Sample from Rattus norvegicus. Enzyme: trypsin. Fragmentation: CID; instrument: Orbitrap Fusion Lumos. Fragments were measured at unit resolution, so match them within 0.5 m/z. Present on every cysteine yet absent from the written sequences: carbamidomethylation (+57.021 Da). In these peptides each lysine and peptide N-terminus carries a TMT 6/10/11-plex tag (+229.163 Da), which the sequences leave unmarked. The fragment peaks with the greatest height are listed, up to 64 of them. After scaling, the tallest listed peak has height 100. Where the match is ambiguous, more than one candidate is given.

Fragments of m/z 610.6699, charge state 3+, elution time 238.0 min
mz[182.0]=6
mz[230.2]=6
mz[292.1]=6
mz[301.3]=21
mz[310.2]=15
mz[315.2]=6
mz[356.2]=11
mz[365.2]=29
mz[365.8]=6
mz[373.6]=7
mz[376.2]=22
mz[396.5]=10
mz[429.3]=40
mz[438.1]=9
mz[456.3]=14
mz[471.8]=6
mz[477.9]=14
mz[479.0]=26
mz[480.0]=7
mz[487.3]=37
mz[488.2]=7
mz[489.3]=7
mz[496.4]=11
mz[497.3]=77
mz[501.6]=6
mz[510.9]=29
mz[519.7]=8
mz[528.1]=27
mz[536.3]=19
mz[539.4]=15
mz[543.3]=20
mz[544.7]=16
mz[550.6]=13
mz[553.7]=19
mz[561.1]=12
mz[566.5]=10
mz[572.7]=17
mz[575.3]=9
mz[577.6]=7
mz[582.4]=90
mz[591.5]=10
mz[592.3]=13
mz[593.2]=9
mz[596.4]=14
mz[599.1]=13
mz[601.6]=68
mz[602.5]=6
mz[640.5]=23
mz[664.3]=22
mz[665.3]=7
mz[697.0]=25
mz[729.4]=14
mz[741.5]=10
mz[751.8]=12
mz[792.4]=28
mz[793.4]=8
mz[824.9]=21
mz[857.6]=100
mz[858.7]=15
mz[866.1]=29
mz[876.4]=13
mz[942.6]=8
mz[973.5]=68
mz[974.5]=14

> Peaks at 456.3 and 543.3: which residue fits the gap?
The residue mass of serine (S) is 87.0, which matches the gap of 87.0.

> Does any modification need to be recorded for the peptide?
No.

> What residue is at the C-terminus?
Tyrosine (Y).

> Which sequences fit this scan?
IISWQPPEVIQQY
Conf.: 0.99

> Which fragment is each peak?
182.0 (y(1)) | 292.1 (y(2)-H2O) | 310.2 (y(2)) | 315.2 (a(1)) | 429.3 (b(5)++) | 438.1 (y(3)) | 456.3 (b(2)) | 477.9 (b(6)++) | 543.3 (b(3)) | 640.5 (b(9)++) | 697.0 (b(10)++) | 729.4 (b(4)) | 824.9 (b(12)++) | 857.6 (b(5)) | 858.7 (b(5) M+1) | 876.4 (y(7)) | 973.5 (y(8)) | 974.5 (y(8) M+1)

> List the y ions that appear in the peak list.
y1, y2, y3, y7 and y8.

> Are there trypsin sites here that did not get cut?
No, none.

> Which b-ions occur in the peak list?
b2, b3, b4, b5, b6, b9, b10 and b12.

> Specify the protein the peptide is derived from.
SEC14-like protein 2 (Sec14l2, Q99MS0), residues 71 to 83.